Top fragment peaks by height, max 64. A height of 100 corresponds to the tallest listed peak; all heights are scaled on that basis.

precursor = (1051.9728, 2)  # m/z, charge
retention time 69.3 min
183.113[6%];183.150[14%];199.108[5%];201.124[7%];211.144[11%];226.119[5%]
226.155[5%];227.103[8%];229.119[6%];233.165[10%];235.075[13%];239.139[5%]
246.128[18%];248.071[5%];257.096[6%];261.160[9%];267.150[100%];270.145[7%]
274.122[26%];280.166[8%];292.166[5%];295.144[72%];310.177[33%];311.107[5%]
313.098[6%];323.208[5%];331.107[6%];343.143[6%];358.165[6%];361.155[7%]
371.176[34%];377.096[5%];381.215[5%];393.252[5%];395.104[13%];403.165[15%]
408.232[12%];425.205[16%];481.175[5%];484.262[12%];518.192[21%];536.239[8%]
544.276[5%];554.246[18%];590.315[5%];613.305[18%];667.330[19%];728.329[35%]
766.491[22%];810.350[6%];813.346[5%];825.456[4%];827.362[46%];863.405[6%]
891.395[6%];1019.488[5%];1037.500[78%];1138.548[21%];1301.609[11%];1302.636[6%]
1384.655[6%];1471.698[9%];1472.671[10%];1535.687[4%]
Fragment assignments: {"183.150": "int PI-CO", "199.108": "int TP", "211.144": "int PI", "233.165": "int FL-CO", "235.075": "int SM[Oxidation]", "246.128": "int LC[Carbamidomethyl]-CO", "248.071": "int C[Carbamidomethyl]S", "261.160": "int FL", "267.150": "a2", "274.122": "int LC[Carbamidomethyl]", "292.166": "y2-H2O", "295.144": "b2", "310.177": "y2", "311.107": "int M[Oxidation]Y", "343.143": "int LC[Carbamidomethyl]S-H2O", "358.165": "int LED", "361.155": "int LC[Carbamidomethyl]S", "371.176": "int PIC[Carbamidomethyl]", "377.096": "int C[Carbamidomethyl]SM[Oxidation]-H2O", "395.104": "int C[Carbamidomethyl]SM[Oxidation]", "403.165": "int C[Carbamidomethyl]LE", "408.232": "b3", "425.205": "y3", "484.262": "int PIC[Carbamidomethyl]L", "518.192": "int C[Carbamidomethyl]LED", "536.239": "y4-H2O", "554.246": "y4", "613.305": "int PIC[Carbamidomethyl]LE", "667.330": "y5", "728.329": "int PIC[Carbamidomethyl]LED", "827.362": "y6", "1019.488": "y8-H2O", "1037.500": "y8", "1138.548": "y9", "1301.609": "y10", "1384.655": "y11-CH4SO", "1535.687": "y12"}
Interpretation: FFLC[Carbamidomethyl]SM[Oxidation]YTPIC[Carbamidomethyl]LEDYK
Certainty: almost certain
Close rivals: nothing close
Modifications: carbamidomethylation on C4, oxidation on M6 and carbamidomethylation on C11 | Theoretical neutral mass: 2101.9199 Da | Error: +5.3 ppm | Matched intensity: 81% | Backbone bonds with an ion: 11 of 15 | From protein: Frizzled-8 (FZD8, Q9H461) | Protein positions: 86-101 | Observed mass: 2101.931 Da

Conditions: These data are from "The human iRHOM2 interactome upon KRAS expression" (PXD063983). Organism of origin: Homo sapiens. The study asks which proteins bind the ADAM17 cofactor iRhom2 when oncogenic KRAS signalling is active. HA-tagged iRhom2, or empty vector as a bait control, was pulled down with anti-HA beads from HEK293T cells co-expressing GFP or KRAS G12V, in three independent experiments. Sample details: material: cells (anti-HA immunoprecipitate); genotype: HA-iRhom2 wild type; treatment: GFP control; medium: DMEM high glucose with 10% FBS; extract: anti-HA pull-down, on-bead tryptic digest. Digestion: trypsin. The instrument was Q Exactive, and the fragmentation method was HCD.